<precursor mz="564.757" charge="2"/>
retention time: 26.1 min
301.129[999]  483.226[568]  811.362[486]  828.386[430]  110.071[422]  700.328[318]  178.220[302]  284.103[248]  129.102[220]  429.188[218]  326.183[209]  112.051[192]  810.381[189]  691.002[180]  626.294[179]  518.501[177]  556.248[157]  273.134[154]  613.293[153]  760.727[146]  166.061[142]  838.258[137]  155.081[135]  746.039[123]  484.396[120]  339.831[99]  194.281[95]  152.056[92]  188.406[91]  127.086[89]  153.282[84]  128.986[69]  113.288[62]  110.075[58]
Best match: YHQSASEHGL (0.99)
Chemical formula: C48H69N15O17
Theoretical neutral mass: 1127.4996 Da
Intensity explained: 59%
Bonds covered: 5 of 9
Species: Homo sapiens
Measured neutral mass: 1127.499 Da
Fragment matches: 301.129 (b2), 483.226 (y9++), 811.362 (y8-NH3), 828.386 (y8), 110.071 (immonium H), 700.328 (y7), 429.188 (b3), 326.183 (y3), 810.381 (y8-H2O), 556.248 (prec-NH3++), 273.134 (a2), 613.293 (y6)

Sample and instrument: Sample species: Homo sapiens. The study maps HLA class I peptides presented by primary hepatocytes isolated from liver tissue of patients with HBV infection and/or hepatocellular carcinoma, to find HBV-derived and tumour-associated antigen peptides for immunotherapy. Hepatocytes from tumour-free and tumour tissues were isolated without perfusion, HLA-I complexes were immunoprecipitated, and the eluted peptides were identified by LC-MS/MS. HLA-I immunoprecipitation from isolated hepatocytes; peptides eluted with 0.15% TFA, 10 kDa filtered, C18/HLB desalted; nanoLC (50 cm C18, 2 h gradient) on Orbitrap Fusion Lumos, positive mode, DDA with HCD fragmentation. Sample details: extract: HLA-I bound peptides (immunoprecipitation). Proteolytic digestion was not part of the sample preparation. Instrument used: Orbitrap Fusion Lumos. Fragmentation used: HCD.